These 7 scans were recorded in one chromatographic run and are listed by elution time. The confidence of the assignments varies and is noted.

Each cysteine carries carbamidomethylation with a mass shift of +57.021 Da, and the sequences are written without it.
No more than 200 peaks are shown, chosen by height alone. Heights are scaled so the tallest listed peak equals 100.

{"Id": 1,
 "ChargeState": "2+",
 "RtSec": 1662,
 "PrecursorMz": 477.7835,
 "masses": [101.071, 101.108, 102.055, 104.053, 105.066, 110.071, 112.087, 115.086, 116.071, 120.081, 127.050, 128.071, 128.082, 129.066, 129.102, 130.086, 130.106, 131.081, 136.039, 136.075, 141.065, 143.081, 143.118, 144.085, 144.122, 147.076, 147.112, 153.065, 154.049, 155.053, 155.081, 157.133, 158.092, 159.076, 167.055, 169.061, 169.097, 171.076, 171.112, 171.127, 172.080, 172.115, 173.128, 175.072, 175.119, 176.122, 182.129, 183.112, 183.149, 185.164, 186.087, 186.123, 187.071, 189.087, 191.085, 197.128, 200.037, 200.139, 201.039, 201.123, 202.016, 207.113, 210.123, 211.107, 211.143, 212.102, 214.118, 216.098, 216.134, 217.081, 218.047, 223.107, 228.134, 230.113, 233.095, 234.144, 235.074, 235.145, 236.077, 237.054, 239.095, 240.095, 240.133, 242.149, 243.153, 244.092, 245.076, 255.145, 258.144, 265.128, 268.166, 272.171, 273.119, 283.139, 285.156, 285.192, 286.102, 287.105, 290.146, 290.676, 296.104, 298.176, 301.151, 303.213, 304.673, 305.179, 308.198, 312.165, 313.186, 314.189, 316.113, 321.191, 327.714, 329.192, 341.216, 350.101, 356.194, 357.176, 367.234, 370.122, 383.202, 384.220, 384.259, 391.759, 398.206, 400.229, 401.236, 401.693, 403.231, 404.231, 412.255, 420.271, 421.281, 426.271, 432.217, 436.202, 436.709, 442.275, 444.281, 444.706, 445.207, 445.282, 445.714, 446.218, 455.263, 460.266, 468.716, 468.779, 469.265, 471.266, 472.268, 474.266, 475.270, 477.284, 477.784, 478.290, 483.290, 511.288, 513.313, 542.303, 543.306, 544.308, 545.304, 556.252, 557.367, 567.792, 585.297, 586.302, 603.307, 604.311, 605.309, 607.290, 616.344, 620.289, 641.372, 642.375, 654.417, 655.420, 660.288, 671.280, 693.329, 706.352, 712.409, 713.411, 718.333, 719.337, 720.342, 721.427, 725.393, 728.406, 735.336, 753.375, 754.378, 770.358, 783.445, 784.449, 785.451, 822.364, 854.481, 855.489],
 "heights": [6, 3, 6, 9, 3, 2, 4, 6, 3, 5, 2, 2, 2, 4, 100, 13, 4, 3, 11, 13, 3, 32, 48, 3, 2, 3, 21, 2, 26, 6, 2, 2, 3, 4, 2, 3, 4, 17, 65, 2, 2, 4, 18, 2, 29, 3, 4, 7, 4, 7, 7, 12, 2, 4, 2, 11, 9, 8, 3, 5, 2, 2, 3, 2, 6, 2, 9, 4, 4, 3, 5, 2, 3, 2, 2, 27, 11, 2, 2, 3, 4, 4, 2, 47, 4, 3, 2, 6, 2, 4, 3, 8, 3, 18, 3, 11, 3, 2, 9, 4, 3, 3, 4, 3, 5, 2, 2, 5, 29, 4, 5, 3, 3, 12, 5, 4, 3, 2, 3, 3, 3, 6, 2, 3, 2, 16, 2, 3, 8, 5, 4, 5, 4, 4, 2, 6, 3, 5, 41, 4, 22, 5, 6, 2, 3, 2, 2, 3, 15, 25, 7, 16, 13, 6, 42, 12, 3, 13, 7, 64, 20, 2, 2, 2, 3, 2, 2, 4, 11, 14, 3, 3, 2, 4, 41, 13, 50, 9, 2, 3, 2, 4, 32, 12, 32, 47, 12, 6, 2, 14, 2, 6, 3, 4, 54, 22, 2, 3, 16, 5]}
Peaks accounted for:
112.087 → imm. R-NH3
143.118 → a2
144.122 → a2 isotope
158.092 → y1-NH3
171.112 → b2
172.115 → b2 isotope
175.119 → y1
176.122 → y1 isotope
214.118 → AAA internal
242.149 → b3
243.153 → b3 isotope
255.145 → y2-NH3
272.171 → y2
285.192 → a4
312.165 → y3-NH3
313.186 → b4
314.189 → b4 isotope
321.191 → y7^2+
329.192 → y3
383.202 → y4-NH3
384.259 → a5
400.229 → y4
401.236 → y4 isotope
412.255 → b5
471.266 → y5
472.268 → y5 isotope
483.290 → b6
542.303 → y6
543.306 → y6 isotope
544.308 → y6 2nd isotope
641.372 → y7
642.375 → y7 isotope
712.409 → y8
713.411 → y8 isotope
783.445 → y9
784.449 → y9 isotope
785.451 → y9 2nd isotope
854.481 → y10
855.489 → y10 isotope
Leading candidate: VAAAVAAAGPR picked at isotope +1, 99%

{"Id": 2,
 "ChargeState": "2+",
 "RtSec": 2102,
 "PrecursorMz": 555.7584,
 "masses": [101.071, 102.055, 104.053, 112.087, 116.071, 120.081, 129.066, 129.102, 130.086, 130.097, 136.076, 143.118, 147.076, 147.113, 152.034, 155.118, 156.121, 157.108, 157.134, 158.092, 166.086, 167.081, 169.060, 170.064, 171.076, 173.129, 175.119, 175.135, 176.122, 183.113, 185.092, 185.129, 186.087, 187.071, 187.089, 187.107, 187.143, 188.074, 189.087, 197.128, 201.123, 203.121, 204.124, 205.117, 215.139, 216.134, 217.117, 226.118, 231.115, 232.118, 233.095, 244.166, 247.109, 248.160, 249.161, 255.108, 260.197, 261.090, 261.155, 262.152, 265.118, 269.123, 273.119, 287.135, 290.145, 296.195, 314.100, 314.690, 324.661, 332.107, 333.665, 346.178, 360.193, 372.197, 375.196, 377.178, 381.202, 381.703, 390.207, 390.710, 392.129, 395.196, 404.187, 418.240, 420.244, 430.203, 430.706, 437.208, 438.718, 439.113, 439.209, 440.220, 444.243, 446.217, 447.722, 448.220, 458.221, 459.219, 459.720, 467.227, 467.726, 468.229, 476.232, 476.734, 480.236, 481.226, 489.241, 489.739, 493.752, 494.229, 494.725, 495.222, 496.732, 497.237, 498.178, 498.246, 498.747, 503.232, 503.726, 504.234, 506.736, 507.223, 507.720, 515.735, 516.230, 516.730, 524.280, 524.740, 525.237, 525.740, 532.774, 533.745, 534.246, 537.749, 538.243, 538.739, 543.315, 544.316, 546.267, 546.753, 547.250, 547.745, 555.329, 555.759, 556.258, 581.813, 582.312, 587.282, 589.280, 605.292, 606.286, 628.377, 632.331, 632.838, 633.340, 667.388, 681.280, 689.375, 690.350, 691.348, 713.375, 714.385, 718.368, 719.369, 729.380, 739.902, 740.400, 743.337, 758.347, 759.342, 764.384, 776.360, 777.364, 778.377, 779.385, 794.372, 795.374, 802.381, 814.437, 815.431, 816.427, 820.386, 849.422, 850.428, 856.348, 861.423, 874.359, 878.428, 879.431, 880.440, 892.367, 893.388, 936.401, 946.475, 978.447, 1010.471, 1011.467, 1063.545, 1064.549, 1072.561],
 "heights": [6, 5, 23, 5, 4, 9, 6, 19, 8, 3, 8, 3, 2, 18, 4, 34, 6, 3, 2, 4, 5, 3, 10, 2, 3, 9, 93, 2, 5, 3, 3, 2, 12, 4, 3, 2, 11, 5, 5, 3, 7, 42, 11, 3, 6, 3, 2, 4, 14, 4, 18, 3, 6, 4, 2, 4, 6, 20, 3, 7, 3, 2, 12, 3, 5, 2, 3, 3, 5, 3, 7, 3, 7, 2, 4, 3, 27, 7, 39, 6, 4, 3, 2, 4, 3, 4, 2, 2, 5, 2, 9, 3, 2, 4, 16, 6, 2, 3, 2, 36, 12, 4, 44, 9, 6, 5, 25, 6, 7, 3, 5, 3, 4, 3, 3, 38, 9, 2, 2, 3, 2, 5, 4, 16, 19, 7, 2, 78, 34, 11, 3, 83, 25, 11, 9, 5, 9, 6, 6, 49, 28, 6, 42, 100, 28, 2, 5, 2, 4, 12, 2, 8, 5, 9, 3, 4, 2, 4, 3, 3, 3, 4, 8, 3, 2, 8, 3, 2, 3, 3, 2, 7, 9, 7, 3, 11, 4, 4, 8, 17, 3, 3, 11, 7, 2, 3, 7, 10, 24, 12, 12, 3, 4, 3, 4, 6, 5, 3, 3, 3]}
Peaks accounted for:
102.055 → imm. E
104.053 → imm. M
129.102 → y1-H2O
130.086 → y1-NH3
147.113 → y1
233.095 → a2
261.090 → b2
261.155 → y2
375.196 → y3
392.129 → b3
481.226 → y8-NH3^2+
504.234 → y4
587.282 → y5-H2O
605.292 → y5
718.368 → y6
719.369 → y6 isotope
849.422 → y7
850.428 → y7 isotope
978.447 → y8
Leading candidate: MEMLTENNK picked at isotope +1, 65%

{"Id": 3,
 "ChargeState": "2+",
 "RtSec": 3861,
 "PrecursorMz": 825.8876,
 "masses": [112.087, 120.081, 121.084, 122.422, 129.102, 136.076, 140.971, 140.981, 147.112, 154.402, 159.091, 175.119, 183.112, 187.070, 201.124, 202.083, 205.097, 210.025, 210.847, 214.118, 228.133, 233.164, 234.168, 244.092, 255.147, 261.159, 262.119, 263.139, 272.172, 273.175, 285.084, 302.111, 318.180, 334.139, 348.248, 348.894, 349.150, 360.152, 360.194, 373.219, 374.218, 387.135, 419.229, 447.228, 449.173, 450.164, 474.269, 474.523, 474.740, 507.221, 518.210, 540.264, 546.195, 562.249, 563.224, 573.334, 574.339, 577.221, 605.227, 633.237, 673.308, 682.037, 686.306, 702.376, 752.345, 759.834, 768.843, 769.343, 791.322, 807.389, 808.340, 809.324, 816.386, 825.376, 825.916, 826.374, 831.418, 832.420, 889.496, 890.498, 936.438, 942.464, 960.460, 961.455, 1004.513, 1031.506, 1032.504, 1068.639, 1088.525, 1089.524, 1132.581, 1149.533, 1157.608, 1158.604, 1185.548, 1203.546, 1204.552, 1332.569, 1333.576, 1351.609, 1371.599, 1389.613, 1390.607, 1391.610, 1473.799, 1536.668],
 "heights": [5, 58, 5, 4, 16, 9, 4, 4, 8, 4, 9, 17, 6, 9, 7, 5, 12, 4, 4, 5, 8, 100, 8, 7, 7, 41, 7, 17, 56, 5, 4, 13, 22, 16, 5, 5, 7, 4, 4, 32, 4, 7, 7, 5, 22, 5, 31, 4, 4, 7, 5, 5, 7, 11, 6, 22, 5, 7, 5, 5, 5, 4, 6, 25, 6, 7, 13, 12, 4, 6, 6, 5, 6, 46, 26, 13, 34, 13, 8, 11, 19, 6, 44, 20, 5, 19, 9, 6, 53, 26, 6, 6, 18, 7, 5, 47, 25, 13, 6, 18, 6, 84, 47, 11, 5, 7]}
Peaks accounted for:
112.087 → imm. R-NH3
120.081 → imm. F
121.084 → imm. F isotope
175.119 → y1
183.112 → VT-H2O internal
187.070 → GE internal
201.124 → VT internal
205.097 → FG internal
233.164 → a2
234.168 → a2 isotope
244.092 → DGA internal
255.147 → y2-NH3
261.159 → b2
272.172 → y2
273.175 → y2 isotope
318.180 → b3
334.139 → FGE internal
373.219 → y3
419.229 → a4
447.228 → b4
474.269 → y4
562.249 → b5
573.334 → y5
574.339 → y5 isotope
686.306 → y13-H2O^2+
702.376 → y6
759.834 → y14-H2O^2+
768.843 → y14^2+
769.343 → y14^2+ isotope
816.386 → prec-H2O^2+
831.418 → y7
832.420 → y7 isotope
960.460 → y8
1031.506 → y9
1032.504 → y9 isotope
1088.525 → y10
1089.524 → y10 isotope
1185.548 → y11-H2O
1203.546 → y11
1204.552 → y11 isotope
1371.599 → y13-H2O
1389.613 → y13
1390.607 → y13 isotope
1391.610 → y13 2nd isotope
1536.668 → y14
Leading candidate: IFGEDGAEEEVTTPR picked at isotope +1, 99%

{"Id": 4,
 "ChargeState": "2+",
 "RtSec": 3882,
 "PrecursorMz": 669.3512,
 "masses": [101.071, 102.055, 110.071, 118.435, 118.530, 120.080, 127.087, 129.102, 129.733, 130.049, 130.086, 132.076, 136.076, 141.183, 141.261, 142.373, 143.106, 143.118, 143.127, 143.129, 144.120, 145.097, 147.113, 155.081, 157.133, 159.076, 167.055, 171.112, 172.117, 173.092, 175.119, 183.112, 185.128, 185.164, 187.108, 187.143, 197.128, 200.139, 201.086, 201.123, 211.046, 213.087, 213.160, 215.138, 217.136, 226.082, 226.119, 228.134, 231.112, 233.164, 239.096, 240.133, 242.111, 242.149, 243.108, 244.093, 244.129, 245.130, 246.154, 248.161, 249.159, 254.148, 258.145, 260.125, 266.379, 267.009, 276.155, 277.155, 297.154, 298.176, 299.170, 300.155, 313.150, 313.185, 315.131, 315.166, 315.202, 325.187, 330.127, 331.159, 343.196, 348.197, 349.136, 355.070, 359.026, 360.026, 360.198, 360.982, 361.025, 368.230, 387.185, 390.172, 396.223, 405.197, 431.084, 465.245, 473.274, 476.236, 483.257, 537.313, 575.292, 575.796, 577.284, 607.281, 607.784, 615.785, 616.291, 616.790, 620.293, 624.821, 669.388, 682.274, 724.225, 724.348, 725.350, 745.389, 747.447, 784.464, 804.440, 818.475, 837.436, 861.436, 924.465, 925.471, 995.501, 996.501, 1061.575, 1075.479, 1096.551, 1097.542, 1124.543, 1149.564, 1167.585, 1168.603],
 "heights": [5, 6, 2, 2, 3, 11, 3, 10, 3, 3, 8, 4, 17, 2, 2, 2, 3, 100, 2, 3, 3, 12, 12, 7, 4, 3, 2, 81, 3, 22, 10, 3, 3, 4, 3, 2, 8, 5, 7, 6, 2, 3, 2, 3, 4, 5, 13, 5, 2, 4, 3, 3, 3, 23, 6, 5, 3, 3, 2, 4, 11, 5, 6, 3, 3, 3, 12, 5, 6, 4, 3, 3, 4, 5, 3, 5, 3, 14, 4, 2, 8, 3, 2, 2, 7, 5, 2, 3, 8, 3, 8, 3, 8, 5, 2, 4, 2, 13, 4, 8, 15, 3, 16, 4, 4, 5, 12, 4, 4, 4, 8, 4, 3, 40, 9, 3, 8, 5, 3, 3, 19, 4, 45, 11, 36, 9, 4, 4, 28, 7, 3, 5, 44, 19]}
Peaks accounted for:
102.055 → imm. E
120.080 → imm. F
129.102 → y1-H2O
130.086 → y1-NH3
143.118 → a2
144.120 → a2 isotope
145.097 → AT-CO internal
147.113 → y1
155.081 → AT-H2O internal
159.076 → AS internal
171.112 → b2
172.117 → b2 isotope
173.092 → AT internal
183.112 → SI-H2O internal
201.086 → AE internal
201.123 → SI internal
226.119 → ATA-H2O internal
242.111 → TAS-H2O internal
242.149 → b3
244.129 → ATA internal
258.145 → y2-H2O
260.125 → TAS internal
276.155 → y2
315.202 → a4
325.187 → b4-H2O
330.127 → AEE internal
331.159 → ATAS internal
343.196 → b4
387.185 → y3-H2O
396.223 → b5-H2O
405.197 → y3
476.236 → y4
483.257 → b6-H2O
575.292 → y11-H2O^2+
575.796 → y11-H2O^2+ isotope
577.284 → y5
624.821 → y12-H2O^2+
724.348 → y6
725.350 → y6 isotope
837.436 → y7
924.465 → y8
925.471 → y8 isotope
995.501 → y9
996.501 → y9 isotope
1096.551 → y10
1167.585 → y11
Leading candidate: AVATASIFTAEEK, 99%

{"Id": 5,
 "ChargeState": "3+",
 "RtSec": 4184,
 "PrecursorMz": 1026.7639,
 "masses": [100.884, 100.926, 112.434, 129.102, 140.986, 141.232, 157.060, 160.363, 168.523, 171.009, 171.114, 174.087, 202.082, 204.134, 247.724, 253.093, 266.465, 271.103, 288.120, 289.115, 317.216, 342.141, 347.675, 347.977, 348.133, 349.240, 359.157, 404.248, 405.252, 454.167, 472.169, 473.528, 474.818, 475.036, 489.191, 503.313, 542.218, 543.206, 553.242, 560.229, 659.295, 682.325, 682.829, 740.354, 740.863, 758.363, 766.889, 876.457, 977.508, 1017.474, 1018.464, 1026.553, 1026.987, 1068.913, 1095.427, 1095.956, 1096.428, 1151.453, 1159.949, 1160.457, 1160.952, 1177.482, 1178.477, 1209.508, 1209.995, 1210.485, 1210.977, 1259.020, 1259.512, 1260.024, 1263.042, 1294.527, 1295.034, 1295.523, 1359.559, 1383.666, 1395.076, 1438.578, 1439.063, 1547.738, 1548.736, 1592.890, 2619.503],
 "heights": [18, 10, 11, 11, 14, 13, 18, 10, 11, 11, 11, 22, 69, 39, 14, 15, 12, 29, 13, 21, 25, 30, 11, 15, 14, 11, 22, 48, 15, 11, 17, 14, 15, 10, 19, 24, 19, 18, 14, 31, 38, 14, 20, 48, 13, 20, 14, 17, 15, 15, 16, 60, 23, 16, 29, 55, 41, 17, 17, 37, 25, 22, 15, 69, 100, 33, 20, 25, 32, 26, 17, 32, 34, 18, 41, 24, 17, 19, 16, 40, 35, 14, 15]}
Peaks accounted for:
129.102 → y1-H2O
174.087 → a2
202.082 → b2
204.134 → y2
253.093 → DH internal
271.103 → b3-H2O
289.115 → b3
317.216 → y3
342.141 → b4-H2O
404.248 → y4
405.252 → y4 isotope
472.169 → b5-NH3
489.191 → b5
503.313 → y5
542.218 → b6-H2O
543.206 → b6-NH3
560.229 → b6
659.295 → b7
740.354 → b8-H2O
758.363 → b8
876.457 → y9
977.508 → y10
1095.427 → y20^2+
1151.453 → y21-NH3^2+
1159.949 → y21^2+
1160.457 → y21^2+ isotope
1160.952 → y21^2+ 2nd isotope
1177.482 → y22-CH4SO^2+
1209.508 → y22^2+
1259.020 → y23^2+
1259.512 → y23^2+ isotope
1260.024 → y23^2+ 2nd isotope
1294.527 → y24^2+
1295.034 → y24^2+ isotope
Leading candidate: NSSAEAVVEGCGDHSCEYM[Oxidation]TGGCVVSLGK picked at isotope +2, 85%

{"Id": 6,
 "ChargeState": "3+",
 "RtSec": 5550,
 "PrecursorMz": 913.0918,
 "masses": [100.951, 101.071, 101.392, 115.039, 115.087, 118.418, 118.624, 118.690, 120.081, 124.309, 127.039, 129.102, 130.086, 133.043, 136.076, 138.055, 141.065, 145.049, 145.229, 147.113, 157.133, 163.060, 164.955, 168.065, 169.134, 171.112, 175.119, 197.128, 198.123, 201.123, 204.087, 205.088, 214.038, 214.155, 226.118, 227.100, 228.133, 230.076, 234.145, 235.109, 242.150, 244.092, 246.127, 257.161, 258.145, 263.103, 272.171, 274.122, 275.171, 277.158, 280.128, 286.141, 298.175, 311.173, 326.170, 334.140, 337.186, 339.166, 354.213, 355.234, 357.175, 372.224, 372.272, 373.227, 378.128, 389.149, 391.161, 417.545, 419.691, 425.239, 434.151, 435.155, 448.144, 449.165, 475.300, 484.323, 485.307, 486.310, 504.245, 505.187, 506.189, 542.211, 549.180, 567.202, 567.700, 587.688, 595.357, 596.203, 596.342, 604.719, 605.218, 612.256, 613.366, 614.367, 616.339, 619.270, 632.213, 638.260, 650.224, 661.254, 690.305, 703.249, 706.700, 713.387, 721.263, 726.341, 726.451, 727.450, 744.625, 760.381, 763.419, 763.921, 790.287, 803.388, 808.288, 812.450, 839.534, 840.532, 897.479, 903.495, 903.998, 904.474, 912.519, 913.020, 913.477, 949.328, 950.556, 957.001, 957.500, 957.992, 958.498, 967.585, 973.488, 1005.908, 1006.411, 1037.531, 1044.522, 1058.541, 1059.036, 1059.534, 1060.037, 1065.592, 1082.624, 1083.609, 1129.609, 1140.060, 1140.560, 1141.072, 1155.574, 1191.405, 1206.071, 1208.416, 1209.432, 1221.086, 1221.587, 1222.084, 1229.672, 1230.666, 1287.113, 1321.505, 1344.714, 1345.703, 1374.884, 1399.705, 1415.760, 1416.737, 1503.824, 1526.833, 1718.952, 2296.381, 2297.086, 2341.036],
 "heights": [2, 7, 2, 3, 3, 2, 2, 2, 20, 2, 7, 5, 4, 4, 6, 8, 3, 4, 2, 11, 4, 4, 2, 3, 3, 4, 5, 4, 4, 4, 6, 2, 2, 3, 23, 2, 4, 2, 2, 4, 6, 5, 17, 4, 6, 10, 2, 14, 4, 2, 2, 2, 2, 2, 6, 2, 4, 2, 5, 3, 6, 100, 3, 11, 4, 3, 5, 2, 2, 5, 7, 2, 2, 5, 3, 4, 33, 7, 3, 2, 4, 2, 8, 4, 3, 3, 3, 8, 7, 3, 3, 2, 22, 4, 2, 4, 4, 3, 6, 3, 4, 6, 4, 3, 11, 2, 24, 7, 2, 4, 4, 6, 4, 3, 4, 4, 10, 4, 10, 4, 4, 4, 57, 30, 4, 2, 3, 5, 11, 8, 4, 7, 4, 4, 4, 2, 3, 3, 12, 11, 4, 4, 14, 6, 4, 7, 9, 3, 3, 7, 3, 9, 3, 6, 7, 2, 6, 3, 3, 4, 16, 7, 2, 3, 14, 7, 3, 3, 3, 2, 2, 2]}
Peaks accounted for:
101.071 → imm. Q
120.081 → imm. F
129.102 → y1-H2O
130.086 → y1-NH3
133.043 → a1
147.113 → y1
171.112 → GL internal
198.123 → PQ-CO internal
214.155 → QL-CO internal
226.118 → PQ internal
230.076 → NN[Deamidated] internal
235.109 → DF-CO internal
242.150 → QL internal
244.092 → DQ internal
246.127 → a2
257.161 → y2-H2O
258.145 → y2-NH3
263.103 → DF internal
274.122 → b2
275.171 → y2
286.141 → N[Deamidated]GL internal
334.140 → ADF internal
354.213 → y3-H2O
355.234 → QLI internal
357.175 → DQL internal
372.224 → y3
373.227 → y3 isotope
378.128 → DFD internal
389.149 → LCD internal
391.161 → FDQ internal
434.151 → b3
435.155 → b3 isotope
449.165 → ADFD internal
485.307 → y4
486.310 → y4 isotope
504.245 → FDQL internal
506.189 → DFDQ internal
549.180 → b4
596.342 → y5-NH3
613.366 → y5
614.367 → y5 isotope
632.213 → b5-H2O
650.224 → b5
703.249 → b6-H2O
721.263 → b6
726.451 → y6
727.450 → y6 isotope
790.287 → b7-H2O
808.288 → b7
839.534 → y7
840.532 → y7 isotope
950.556 → y8-NH3
967.585 → y8
1065.592 → y9-NH3
1082.624 → y9
1191.405 → b11-NH3
1208.416 → b11
1229.672 → y10
1230.666 → y10 isotope
1321.505 → b12
1344.714 → y11
1415.760 → y12
Leading candidate: CLCDTASNNN[Deamidated]GLADFDQLIQLPQK picked at isotope +1, 55%; CLCDTASNN[Deamidated]NGLADFDQLIQLPQK picked at isotope +1, 20%; CLCDTASN[Deamidated]NNGLADFDQLIQLPQK picked at isotope +1, 15%

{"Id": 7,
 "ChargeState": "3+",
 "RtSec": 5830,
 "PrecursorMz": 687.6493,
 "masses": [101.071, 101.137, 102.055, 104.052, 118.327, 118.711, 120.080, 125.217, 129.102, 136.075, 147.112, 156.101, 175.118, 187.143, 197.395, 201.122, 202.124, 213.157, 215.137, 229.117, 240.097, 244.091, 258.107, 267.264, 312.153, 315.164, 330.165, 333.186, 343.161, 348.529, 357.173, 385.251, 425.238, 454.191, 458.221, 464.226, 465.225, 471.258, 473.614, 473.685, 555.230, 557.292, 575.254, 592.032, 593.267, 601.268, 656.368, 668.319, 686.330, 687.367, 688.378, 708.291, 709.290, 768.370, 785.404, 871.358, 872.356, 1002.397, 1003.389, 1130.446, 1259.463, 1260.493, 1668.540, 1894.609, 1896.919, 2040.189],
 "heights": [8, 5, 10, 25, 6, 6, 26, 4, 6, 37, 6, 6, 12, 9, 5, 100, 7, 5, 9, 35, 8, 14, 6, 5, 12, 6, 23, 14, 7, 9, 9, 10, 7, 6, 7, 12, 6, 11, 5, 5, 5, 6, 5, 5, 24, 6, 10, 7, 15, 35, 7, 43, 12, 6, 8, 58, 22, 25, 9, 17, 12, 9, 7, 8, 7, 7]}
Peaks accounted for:
101.071 → imm. Q
102.055 → imm. E
104.052 → imm. M
136.075 → imm. Y
175.118 → y1
187.143 → IT-CO internal
201.122 → a2
202.124 → a2 isotope
215.137 → IT internal
229.117 → b2
240.097 → EQ-H2O internal
258.107 → EQ internal
312.153 → b3-H2O
330.165 → b3
333.186 → y3
357.173 → VEQ internal
425.238 → b4-H2O
464.226 → y4
465.225 → y4 isotope
557.292 → b5
575.254 → y5-H2O
593.267 → y5
668.319 → b7-NH3
708.291 → y6
709.290 → y6 isotope
871.358 → y7
872.356 → y7 isotope
Leading candidate: DITLNGAVEQM[Oxidation]YDEMASR picked at isotope +2, 50%; DITLN[Deamidated]GAVEQM[Oxidation]YDEMASR picked at isotope +1, 35%

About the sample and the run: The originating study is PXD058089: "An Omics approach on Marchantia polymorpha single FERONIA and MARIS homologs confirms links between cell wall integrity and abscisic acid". Species sampled: Marchantia polymorpha. The proteins underwent trypsin digestion. MS/MS on Q Exactive Plus, fragmentation by HCD.